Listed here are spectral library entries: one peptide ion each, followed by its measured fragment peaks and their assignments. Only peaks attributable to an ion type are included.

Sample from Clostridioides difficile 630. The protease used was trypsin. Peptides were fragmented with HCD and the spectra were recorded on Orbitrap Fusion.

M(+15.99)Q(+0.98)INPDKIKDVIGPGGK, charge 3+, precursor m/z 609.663
MZ=147.11|INT=9 "y1"
MZ=204.13|INT=11 "y2"
MZ=212.10|INT=15 "internal-NP"
MZ=213.09|INT=13 "b2-CH4SO"
MZ=228.13|INT=8 "internal-IN"
MZ=249.09|INT=33 "a2"
MZ=259.07|INT=17 "b2-H2O"
MZ=277.09|INT=26 "b2"
MZ=326.17|INT=15 "b3-CH4SO"
MZ=341.18|INT=30 "y4-NH3"
MZ=358.21|INT=48 "y4"
MZ=390.17|INT=28 "b3"
MZ=415.23|INT=100 "y5"
MZ=435.76|INT=13 "y9++"
MZ=440.22|INT=10 "b4-CH4SO"
MZ=454.27|INT=15 "internal-PDKI"
MZ=504.21|INT=8 "b4"
MZ=528.32|INT=41 "y6"
MZ=556.35|INT=20 "y11++"
MZ=588.33|INT=15 "precursor-CH4SO+++"
MZ=588.66|INT=17 "precursor-CH4SO+++ isotope"
MZ=613.86|INT=11 "y12++"
MZ=627.38|INT=27 "y7"
MZ=653.38|INT=9 "y13-H2O++"
MZ=662.39|INT=69 "y13++"
MZ=710.40|INT=7 "y14-H2O++"
MZ=710.90|INT=20 "y14-NH3++"
MZ=719.41|INT=37 "y14++"
MZ=742.41|INT=65 "y8"
MZ=775.95|INT=28 "y15++"
MZ=831.97|INT=9 "y16-NH3++"
MZ=840.47|INT=9 "y16++"
MZ=870.50|INT=59 "y9"
MZ=983.59|INT=33 "y10"
MZ=1323.76|INT=11 "y13"
Reliability: very high